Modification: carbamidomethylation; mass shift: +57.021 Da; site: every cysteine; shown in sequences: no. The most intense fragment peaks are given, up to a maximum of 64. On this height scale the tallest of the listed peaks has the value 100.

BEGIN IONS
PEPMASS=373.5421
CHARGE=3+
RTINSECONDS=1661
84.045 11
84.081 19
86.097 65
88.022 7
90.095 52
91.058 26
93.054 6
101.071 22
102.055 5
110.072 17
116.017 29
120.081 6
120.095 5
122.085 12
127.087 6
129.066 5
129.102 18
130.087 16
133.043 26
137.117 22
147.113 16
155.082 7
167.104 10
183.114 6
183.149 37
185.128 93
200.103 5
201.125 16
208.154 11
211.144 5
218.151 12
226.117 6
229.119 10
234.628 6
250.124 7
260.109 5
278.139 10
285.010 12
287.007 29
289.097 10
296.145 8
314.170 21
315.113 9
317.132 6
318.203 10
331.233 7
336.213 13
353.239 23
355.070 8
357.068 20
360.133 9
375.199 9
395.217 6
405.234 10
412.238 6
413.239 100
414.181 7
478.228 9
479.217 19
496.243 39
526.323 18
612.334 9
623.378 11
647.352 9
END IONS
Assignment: K[Label:13C(6)15N(2)]AQCPIVER[Label:13C(6)15N(4)]
Chance of being right: 0.99
Alternatives: -
PTMs: a heavy SILAC label on K1 and a heavy SILAC label on R9; Precursor error: +1.1 ppm; Share of listed intensity explained: 44%; Backbone bonds with an ion: 7 of 8; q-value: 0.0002; Source protein: Small ribosomal subunit protein uS7 (RPS5, P46782); Species: Homo sapiens; Observed mass: 1117.604 Da; Order not fixed by the main ion series: K1-A2
Assigned peaks:
immonium E-H2O	84.045
immonium L/I	86.097
immonium Q	101.071
immonium E	102.055
immonium C(cam)	133.043
y1	185.128
b2	208.154
y2	314.170
b3-H2O	318.203
b3	336.213
internal AQC	360.133
y3	413.239
b4-NH3	479.217
b4	496.243
y4	526.323
y5	623.378

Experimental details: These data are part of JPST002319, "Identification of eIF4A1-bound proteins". Sample: Homo sapiens. The study identifies proteins bound to the translation initiation factor eIF4A1 in HEK293 cells. Lysates from unlabelled naive cells and heavy-labelled cells expressing SBP-tagged eIF4A1 were subjected to streptavidin pulldown and pooled for a single SILAC LC-MS/MS analysis. SILAC labelling (light naive, heavy SBP-eIF4A1); streptavidin pulldown from lysates; pulldowns pooled; LC-MS/MS on Q Exactive. Sample details: strain: HEK293; material: cells; extract: streptavidin pulldown; silac mix: light naive cells vs heavy SBP-tagged eIF4A1-expressing cells. The proteins were cleaved with trypsin. Instrument for these spectra: Q Exactive.